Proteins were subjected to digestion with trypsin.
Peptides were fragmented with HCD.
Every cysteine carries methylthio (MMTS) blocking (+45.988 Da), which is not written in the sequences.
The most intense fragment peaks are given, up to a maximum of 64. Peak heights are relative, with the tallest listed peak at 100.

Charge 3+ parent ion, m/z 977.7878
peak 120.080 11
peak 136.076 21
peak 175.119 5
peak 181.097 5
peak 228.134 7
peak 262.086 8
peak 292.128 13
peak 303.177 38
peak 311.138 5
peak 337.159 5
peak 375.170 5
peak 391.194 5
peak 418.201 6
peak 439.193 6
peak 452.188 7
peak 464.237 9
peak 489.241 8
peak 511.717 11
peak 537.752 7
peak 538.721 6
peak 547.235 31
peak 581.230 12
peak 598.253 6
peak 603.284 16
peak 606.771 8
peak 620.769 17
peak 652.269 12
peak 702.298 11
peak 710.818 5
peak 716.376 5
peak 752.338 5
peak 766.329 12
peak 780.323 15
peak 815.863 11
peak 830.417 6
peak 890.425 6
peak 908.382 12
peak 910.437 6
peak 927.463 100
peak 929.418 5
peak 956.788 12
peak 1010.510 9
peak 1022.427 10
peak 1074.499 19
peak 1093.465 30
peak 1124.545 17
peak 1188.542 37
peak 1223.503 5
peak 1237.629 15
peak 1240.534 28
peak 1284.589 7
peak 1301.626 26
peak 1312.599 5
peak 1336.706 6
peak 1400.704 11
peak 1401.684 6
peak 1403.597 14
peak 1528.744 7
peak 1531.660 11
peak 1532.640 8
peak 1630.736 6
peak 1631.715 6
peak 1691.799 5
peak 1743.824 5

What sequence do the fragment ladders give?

Precursor m/z 977.7878 at 3+ works out to 2930.342 Da neutral mass.

y series, C-terminal residue first, counted from water plus a proton (19.018):
y1 175.119: +156.101 = R
y2 303.177: +128.058 = Q
y3 418.201: +115.024 = D
y4 489.241: +71.040 = A
y5 603.284: +114.043 = N
y6 716.376: +113.092 = L/I
y7 830.417: +114.041 = N
y8 927.463: +97.046 = P
y9 1074.499: +147.036 = M(+15.99)
y10 1188.542: +114.043 = N
y11 1301.626: +113.084 = L/I
y12 1400.704: +99.078 = V
y13 1528.744: +128.040 = Q
y14 1691.799: +163.055 = Y
Mass difference, last y ion to MH+: 1239.55 = a gap, not read here

The b ions, taken from the N-terminus, build up from a proton (1.007):
b(n) 337.159: +336.152 = a gap, not read here
b(n) 452.188: +115.029 = D
b(n) 581.230: +129.042 = E
b(n) 652.269: +71.039 = A
b(n) 780.323: +128.054 = Q
b(n) 908.382: +128.059 = Q
b(n) 1022.427: +114.045 = N
b(n) 1093.465: +71.038 = A
b(n) 1240.534: +147.069 = F
b(n) 1403.597: +163.063 = Y
b(n) 1531.660: +128.063 = Q
b(n) 1630.736: +99.076 = V
b(n) 1743.824: +113.088 = L/I

Together the steps give <gap 336.152>DEAQQNAFYQVLNM(ox)PNLNADQR, with each open stretch written as its mass. L stands for leucine or isoleucine, which have the same mass.

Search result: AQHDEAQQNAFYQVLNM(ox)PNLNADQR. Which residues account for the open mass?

336.152 Da is AQH, whose residues add up to 336.155.
Peptide mass: 2930.337 Da (calculated).

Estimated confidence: 99%
Peaks accounted for:
120.080  immonium F
136.076  immonium Y
175.119  y1+
228.134  int QV
262.086  int NM(ox)
292.128  int YQ
303.177  y2+
311.138  int FY
337.159  b3+
375.170  int LNM(ox)
391.194  int YQV
418.201  y3+
452.188  b4+
464.237  y8++
489.241  y4+
511.717  b9++
537.752  y9++
538.721  b10-NH3++
547.235  b10++
581.230  b5+
603.284  y5+
620.769  b11++
652.269  b6+
702.298  b12++
716.376  y6+
766.329  b13++
780.323  b7+
815.863  b14++
830.417  y7+
908.382  b8+
910.437  y8-NH3+
927.463  y8+
929.418  b16++
1022.427  b9+
1074.499  y9+
1093.465  b10+
1124.545  y10-CH4SO+
1188.542  y10+
1223.503  b11-NH3+
1237.629  y11-CH4SO+
1240.534  b11+
1284.589  y11-NH3+
1301.626  y11+
1400.704  y12+
1403.597  b12+
1528.744  y13+
1531.660  b13+
1630.736  b14+
1691.799  y14+
1743.824  b15+